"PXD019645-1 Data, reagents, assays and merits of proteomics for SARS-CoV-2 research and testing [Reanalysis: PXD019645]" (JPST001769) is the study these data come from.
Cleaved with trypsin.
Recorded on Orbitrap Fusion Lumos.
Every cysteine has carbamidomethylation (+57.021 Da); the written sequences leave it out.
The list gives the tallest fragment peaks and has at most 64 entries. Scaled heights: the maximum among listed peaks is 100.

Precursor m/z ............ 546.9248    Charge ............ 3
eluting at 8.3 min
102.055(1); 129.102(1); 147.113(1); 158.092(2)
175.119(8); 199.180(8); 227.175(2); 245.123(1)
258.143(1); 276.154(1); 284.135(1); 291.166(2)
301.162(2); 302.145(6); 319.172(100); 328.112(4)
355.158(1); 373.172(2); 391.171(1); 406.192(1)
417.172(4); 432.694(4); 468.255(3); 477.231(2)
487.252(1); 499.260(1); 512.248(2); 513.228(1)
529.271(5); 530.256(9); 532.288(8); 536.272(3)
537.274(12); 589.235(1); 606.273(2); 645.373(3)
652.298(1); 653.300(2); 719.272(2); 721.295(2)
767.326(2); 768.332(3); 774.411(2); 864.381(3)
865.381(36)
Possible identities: {"LRFDIEGSDEADGSK": "90%"}
Modifications: none
Formula: C68H107N19O28
Precursor error: -0.4 ppm
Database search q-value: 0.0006
Identified fragments: 532.288: b4; 645.373: b5; 721.295: y7; 477.231: y5; 774.411: b6; 606.273: y6; 291.166: y3; 102.055: imm E; 147.113: y1; 406.192: y4; 129.102: y1-H2O